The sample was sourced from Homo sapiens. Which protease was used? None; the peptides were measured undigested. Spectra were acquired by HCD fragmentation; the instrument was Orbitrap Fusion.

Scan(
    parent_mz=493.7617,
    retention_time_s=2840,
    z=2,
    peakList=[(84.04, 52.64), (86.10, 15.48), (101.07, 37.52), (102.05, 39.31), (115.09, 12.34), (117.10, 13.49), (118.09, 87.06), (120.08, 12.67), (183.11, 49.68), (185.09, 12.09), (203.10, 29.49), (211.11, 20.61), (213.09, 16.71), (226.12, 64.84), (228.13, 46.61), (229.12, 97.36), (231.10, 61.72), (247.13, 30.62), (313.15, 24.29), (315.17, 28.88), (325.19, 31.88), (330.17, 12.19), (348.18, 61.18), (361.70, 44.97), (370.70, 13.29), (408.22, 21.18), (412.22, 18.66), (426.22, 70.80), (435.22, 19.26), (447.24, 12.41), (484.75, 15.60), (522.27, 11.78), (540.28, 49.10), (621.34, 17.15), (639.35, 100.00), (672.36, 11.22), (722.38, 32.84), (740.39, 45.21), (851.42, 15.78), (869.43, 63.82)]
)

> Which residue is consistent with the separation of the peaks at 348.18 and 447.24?
With a residue mass of 99.07, valine (V) matches the gap of 99.06.

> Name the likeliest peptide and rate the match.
{"VQSPQVTEV": 0.99}

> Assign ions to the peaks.
- y1, 118.09
- y2, 247.13
- y3, 348.18
- y4, 447.24
- y6, 672.36
- b2, 228.13
- b3, 315.17
- b4, 412.22
- b5, 540.28
- b6, 639.35
- b7, 740.39
- b8, 869.43
- y2-H2O, 229.12
- y3-H2O, 330.17
- b2-NH3, 211.11
- b5-H2O, 522.27
- b6-H2O, 621.34
- b7-H2O, 722.38
- b8-H2O, 851.42
- prec-H2O 2+, 484.75
- internal SP, 185.09
- internal TE-CO, 203.10
- internal TE-H2O, 213.09
- internal PQ, 226.12
- internal TE, 231.10
- internal QSP, 313.15
- internal PQV, 325.19
- immonium E-H2O, 84.04
- immonium Q, 101.07
- immonium E, 102.05

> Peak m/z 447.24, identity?
The signal at m/z 447.24 is annotated y4: the last 4 residues (VTEV), charge 1+.

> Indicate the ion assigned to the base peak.
Assignment for m/z 639.35: b6, i.e. the first 6 residues (VQSPQV), charge 1+.